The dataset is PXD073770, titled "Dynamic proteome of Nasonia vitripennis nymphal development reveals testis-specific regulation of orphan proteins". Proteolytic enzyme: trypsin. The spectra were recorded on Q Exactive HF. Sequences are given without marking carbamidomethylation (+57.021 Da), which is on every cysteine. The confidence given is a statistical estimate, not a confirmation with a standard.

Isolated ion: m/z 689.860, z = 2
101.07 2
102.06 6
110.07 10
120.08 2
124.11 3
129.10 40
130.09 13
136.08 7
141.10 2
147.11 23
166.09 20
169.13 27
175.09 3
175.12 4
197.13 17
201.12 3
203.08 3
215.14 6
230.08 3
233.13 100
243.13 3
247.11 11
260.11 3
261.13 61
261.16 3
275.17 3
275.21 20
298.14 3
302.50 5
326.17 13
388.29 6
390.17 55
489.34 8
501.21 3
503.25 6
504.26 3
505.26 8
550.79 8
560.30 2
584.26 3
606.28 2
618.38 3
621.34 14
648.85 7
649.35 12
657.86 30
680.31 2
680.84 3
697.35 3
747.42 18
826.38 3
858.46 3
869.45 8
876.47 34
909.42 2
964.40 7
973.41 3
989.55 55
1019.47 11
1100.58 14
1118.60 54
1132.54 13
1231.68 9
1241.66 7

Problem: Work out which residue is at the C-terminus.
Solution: K = lysine.

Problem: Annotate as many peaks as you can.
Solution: E immonium at 102.06, y1-18 at 129.10, y1-17 at 130.09, y1 at 147.11, b2-64 at 197.13, internal TI at 215.14, a2 at 233.13, internal LE at 243.13, b2 at 261.13, y2 at 275.21, b3-64 at 326.17, y3 at 388.29, b3 at 390.17, y4 at 489.34, b4 at 503.25, y9-18^2 at 550.79, y5 at 618.38, precursor-64^2 at 657.86, y6 at 747.42, b7-64 at 826.38, y7-18 at 858.46, y7 at 876.47, b8-18 at 973.41, y8 at 989.55, y9-18 at 1100.58, y9 at 1118.60, y10 at 1231.68

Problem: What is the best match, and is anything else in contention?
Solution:
1) M(+15.99)LELEEETIKK | 99%

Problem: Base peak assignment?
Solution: m/z 233.13 is assigned as a2, that is, the first 2 residues (ML), charge 1+, minus CO.

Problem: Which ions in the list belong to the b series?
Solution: b2, b3 and b4.

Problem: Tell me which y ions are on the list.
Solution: y1, y2, y3, y4, y5, y6, y7, y8, y9 and y10.